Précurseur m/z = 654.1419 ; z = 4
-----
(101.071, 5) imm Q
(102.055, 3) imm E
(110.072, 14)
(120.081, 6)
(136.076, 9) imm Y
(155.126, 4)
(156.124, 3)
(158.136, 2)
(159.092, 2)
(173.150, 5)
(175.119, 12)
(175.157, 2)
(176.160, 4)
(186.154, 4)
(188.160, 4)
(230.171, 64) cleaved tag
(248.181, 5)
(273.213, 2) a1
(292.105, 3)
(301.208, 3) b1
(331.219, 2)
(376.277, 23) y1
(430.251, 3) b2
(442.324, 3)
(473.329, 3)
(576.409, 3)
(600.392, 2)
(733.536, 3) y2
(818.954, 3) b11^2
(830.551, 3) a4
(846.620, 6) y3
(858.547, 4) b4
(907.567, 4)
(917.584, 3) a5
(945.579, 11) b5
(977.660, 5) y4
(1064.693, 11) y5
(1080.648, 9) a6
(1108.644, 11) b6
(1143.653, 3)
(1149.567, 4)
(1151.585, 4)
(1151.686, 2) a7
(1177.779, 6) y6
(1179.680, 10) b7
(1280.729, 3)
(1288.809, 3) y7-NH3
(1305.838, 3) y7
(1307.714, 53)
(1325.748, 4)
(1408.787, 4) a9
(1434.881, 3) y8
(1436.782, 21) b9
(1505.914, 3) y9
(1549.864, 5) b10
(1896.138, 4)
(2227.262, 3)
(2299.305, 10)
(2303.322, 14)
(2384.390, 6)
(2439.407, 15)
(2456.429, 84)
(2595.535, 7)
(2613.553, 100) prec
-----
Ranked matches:
- (tmt)-AEK(tmt)ASYAEQLSMLK(tmt)K(tmt) [very high, 99%]
Molecular formula: C106[13C]16H205N23[15N]4O32S
Error: +0.1 ppm
Share of listed intensity explained: 53%
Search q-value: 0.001
Species: Homo sapiens
Neutral mass: 2612.538 Da

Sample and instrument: Source organism: Homo sapiens. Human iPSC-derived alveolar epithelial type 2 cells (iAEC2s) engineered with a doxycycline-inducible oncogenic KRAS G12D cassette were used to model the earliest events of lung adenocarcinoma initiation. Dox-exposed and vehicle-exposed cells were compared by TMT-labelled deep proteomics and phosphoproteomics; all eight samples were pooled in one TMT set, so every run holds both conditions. Sample conditions: strain: iPSC line with NKX2-1 GFP and SFTPC tdTomato reporters; material: iPSC-derived alveolar epithelial type 2 cells; genotype: doxycycline-inducible KRAS G12D in AAVS1; extract: whole proteome; tmt mix: doxycycline vs vehicle. Digestion: trypsin. Acquired on Q Exactive HF-X. Peaks come from MaxQuant's processed lists, in which most multiply charged fragments are given as 1+.